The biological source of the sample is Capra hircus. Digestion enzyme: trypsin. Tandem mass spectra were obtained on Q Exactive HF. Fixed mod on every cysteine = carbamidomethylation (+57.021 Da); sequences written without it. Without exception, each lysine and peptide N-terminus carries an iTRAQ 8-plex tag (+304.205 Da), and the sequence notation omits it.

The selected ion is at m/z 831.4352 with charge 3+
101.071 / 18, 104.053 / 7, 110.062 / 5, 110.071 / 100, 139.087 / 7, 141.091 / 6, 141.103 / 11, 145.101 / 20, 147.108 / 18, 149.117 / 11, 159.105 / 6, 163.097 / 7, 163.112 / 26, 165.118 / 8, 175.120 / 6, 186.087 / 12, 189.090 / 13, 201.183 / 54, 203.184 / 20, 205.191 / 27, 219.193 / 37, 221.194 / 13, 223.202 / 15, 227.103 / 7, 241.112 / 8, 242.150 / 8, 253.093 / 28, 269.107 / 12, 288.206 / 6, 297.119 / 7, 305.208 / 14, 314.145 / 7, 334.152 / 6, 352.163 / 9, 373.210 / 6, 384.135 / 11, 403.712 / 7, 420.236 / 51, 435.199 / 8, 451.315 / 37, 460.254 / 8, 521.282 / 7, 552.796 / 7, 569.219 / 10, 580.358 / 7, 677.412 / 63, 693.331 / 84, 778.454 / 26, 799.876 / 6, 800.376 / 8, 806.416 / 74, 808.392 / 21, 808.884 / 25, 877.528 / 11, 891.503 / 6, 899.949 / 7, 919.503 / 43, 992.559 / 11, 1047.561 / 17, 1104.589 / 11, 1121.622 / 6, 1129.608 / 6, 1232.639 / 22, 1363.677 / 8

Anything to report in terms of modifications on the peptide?
No reportable modification.

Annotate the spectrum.
101.071 (immonium Q), 104.053 (immonium M), 110.071 (immonium H), 186.087 (int(QG)), 227.103 (int(PE)), 241.112 (int(MH-CO)), 242.150 (int(LQ)), 253.093 (int(HD)), 269.107 (int(MH)), 314.145 (int(QGQ)), 384.135 (int(MHD)), 420.236 (b1), 451.315 (y1), 521.282 (b2), 580.358 (y2), 677.412 (y3), 693.331 (b4), 778.454 (y4), 799.876 (b12-NH3++), 800.376 (b12-NH3++ isotope), 806.416 (b5), 808.392 (b12++), 877.528 (y5), 891.503 (a6), 919.503 (b6), 992.559 (y6), 1047.561 (b7), 1104.589 (b8), 1129.608 (y7), 1232.639 (b9), 1363.677 (b10)

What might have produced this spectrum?
DTGDLLQGQMHDVTPEK (very strong)

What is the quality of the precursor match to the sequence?
The calculated m/z equals 831.4352; accordingly, the error equals 0.0 ppm.

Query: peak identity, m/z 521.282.
The peak at m/z 521.282 is the ion b2, which here means the first 2 residues (DT), charge 1+.

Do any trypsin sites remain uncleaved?
There are none.

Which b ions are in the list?
b1, b2, b4, b5, b6, b7, b8, b9, b10 and b12.